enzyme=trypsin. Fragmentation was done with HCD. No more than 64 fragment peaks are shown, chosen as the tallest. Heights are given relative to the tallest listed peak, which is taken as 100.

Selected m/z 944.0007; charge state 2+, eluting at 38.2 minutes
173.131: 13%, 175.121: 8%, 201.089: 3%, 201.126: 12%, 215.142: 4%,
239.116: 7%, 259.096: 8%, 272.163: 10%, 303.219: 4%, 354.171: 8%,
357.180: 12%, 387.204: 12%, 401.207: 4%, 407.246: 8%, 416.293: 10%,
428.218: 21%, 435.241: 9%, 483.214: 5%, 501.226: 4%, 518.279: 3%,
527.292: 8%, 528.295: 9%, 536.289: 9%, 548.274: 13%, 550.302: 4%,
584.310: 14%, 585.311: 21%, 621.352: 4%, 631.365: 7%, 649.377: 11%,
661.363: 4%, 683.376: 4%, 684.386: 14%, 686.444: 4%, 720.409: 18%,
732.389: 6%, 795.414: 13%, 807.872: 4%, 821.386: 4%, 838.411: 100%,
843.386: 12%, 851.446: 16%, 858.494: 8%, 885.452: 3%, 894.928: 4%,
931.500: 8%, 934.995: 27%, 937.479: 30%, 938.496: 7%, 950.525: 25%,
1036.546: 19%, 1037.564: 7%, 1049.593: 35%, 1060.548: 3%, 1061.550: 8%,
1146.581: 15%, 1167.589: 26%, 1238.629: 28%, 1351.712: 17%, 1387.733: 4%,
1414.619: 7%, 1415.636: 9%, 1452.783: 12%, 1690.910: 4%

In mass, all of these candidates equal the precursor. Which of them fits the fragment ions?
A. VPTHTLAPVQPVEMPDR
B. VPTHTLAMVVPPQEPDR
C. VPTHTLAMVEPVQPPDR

Answer B: VPTHTLAMVVPPQEPDR. Tally of matched b and y ions: 11 for A, 16 for B and 14 for C.

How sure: near certain
Peak assignments: {"y(1)": 175.121, "y(3)": 387.204, "y(7)": 838.411, "y(8)": 937.479, "y(9)": 1036.546, "y(10)": 1167.589, "y(10)^2": 584.310, "y(11)": 1238.629, "y(12)": 1351.712, "y(13)": 1452.783, "y(14)^2": 795.414, "b(4)": 435.241, "b(5)": 536.289, "b(6)": 649.377, "b(7)": 720.409, "b(8)": 851.446, "b(9)": 950.525, "b(10)": 1049.593, "y(7)-NH3": 821.386, "y(16)-H2O^2": 885.452, "b(5)-H2O": 518.279, "b(6)-H2O": 631.365, "a(4)": 407.246, "parent-H2O^2": 934.995, "int. TL": 215.142, "int. TH": 239.116, "int. PTHTL": 550.302}